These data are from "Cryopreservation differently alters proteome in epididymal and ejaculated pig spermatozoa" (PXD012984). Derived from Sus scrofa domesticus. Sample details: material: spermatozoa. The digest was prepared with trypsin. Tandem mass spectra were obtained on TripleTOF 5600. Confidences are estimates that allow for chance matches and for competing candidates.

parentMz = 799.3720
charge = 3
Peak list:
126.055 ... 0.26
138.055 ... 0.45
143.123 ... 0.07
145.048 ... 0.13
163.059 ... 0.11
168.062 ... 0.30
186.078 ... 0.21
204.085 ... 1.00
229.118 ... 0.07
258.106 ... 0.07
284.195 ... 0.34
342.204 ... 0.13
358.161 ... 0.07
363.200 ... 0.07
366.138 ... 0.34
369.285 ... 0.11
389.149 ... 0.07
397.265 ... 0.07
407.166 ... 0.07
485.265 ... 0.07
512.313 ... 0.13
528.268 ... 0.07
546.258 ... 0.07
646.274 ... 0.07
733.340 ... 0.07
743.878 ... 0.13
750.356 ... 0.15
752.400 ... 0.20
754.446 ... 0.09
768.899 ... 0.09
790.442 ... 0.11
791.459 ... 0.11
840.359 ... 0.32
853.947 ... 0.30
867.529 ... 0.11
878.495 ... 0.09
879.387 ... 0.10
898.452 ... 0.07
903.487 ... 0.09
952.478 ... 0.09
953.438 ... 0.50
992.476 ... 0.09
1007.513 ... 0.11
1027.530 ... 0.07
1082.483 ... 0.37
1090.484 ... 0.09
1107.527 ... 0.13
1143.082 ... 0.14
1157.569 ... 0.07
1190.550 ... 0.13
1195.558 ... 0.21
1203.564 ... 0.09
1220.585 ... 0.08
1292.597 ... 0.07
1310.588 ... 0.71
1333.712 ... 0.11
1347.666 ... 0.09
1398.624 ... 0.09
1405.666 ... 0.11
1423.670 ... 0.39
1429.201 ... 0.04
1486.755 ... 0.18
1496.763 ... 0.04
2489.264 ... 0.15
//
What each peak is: 363.20 (y3), 750.36 (y6), 879.39 (y7), 992.48 (y8), 1107.53 (y9), 1220.59 (y10), 284.20 (b3), 512.31 (b5), 754.45 (b7), 867.53 (b8), 1027.53 (b9), 733.34 (y6-NH3), 1090.48 (y9-NH3), 1203.56 (y10-NH3), 138.06 (ox HexNAc fragment), 168.06 (ox HexNAc-2H2O), 186.08 (ox HexNAc-H2O), 204.09 (ox HexNAc), 366.14 (ox HexHexNAc), 752.40 (Y0 2+), 853.95 (Y1 2+), 229.12 (ID internal), 342.20 (LID internal), 358.16 (DLE internal)
Best match: VALIDLELC(+57.02)N(+892.32)STR
Confidence: 90%
Modifications: carbamidomethylation on C9 and an N-glycan of composition HexNAc2Hex3 on N10
Chemical formula: C97H166N20O47S
Calculated mass: 2395.0935 Da
Precursor error: +0.3 ppm
Bonds covered: 8 of 12
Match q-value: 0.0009
Observed mass: 2395.094 Da
Stretches of unproven order: V1-L3, S11-R13